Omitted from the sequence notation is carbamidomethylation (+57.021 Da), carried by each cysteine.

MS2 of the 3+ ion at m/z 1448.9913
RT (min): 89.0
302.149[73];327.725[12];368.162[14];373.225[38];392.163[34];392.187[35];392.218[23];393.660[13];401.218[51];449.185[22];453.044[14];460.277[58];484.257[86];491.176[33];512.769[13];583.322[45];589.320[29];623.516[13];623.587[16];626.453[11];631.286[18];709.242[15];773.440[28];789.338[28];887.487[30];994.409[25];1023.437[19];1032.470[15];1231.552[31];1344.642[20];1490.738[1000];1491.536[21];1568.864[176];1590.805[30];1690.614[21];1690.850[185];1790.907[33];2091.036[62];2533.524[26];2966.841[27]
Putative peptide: TLAACSSSTDPTCYSGFGPFM[Oxidation]PGFVTVPYDDLNALEAELK
Estimated probability: 0.60
Precursor neutral mass: 4343.952 Da
Assignments: 302.149 internal-FGP, 392.163 internal-PFM[Oxidation], 401.218 internal-PGFV, 449.185 internal-GPFM[Oxidation], 460.277 y4, 491.176 internal-PYDD, 589.320 y5, 773.440 y7, 887.487 y8, 994.409 b10, 1490.738 y13, 1690.850 y15

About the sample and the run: The sample is from Schistosoma mansoni. The sample: material: esophageal fragment; time: adult, 45 days after mouse infection. For digestion, trypsin was used.